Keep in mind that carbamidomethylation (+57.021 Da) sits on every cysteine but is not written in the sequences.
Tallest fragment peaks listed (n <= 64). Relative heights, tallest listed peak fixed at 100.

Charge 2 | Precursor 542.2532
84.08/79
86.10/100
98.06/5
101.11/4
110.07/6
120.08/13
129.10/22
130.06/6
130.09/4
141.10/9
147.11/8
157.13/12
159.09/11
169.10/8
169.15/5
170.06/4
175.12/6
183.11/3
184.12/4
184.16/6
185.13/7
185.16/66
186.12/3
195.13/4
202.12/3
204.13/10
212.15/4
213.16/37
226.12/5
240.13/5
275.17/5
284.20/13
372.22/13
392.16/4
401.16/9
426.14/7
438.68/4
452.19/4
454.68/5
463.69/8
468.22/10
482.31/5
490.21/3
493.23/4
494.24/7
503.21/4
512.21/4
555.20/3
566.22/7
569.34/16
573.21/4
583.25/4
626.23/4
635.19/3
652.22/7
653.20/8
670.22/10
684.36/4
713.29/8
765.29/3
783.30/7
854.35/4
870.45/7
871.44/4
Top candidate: VLAIDFPAGK with an iron(III) ion in place of three protons (+52.911 Da) (unlocalised)
Estimated confidence: high
Observed mass: 1082.492 Da
Ions assigned: Imm-K-NH3 at 84.08, Imm-L/I at 86.10, Imm-K at 101.11, Imm-F at 120.08, y1-H2O at 129.10, y1-NH3 at 130.09, internal PA-CO at 141.10, y1 at 147.11, internal LA-CO at 157.13, internal PA at 169.10, internal LA at 185.13, a2 at 185.16, y2-H2O at 186.12, y2 at 204.13, b2 at 213.16, internal PAG at 226.12, y3 at 275.17, b3 at 284.20, y4 at 372.22

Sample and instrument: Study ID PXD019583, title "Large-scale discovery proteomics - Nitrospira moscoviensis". Sample from Nitrospira moscoviensis. Sample conditions: run type: fraction series; strain: M-1; genome: NZ_CP011801.1; material: cells; medium: NOB mineral salts medium with nitrite; setting: membrane bioreactor, steady state; extract: soluble protein fraction, high pH reversed-phase fractionated; fraction: high pH fraction 6. The digesting enzyme was trypsin. Measured on Q Exactive.